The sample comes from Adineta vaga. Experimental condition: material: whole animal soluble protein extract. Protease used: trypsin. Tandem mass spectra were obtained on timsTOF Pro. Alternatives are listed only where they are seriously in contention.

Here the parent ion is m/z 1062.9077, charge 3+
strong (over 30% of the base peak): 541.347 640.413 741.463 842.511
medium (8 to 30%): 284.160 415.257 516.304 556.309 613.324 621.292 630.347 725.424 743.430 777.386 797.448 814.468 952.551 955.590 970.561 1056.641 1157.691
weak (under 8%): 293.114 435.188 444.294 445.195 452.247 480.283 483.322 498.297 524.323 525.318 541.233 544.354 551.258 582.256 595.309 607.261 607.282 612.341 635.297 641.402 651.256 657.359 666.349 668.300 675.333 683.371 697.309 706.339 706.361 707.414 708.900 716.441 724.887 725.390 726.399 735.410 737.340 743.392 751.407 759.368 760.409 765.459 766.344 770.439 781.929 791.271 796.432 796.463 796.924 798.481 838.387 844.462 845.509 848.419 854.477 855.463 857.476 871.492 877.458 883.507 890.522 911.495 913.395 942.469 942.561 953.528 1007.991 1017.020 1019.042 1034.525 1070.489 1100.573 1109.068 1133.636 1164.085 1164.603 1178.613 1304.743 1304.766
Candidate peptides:
- STLLTNLAGVYSEVAAYEFTTLTTVPGVIR	99%
Molecular formula: C145H232N34O46; Calculated monoisotopic mass: 3185.6860 Da; Share of listed intensity explained: 68%; Cleavages seen: 16 of 29; Precursor neutral mass: 3185.701 Da
Fragment ions: y5 = 541.347, y8 = 842.511, y6 = 640.413, y7 = 741.463, b7 = 743.430, b10 = 970.561, y10 = 1056.641, y9 = 955.590, b8 = 814.468, y11 = 1157.691, b6-NH3 = 613.324, b5 = 516.304, b8-NH3 = 797.448, b7-H2O = 725.424, b3-H2O = 284.160, b4 = 415.257, b10-H2O = 952.551, b6 = 630.347, b10-NH3 = 953.528, YE internal = 293.114, b7-NH3 = 726.399, y4 = 444.294, b9 = 871.492, y20++ = 1109.068, y22-NH3++ = 1178.613, b8-H2O = 796.463, b5-H2O = 498.297, y12 = 1304.766, YEFT internal = 541.233, b6-H2O = 612.341, AAYE internal = 435.188, y19-NH3++ = 1019.042, y5-NH3 = 524.323, y13-NH3++ = 708.900, y20-NH3++ = 1100.573, a10 = 942.561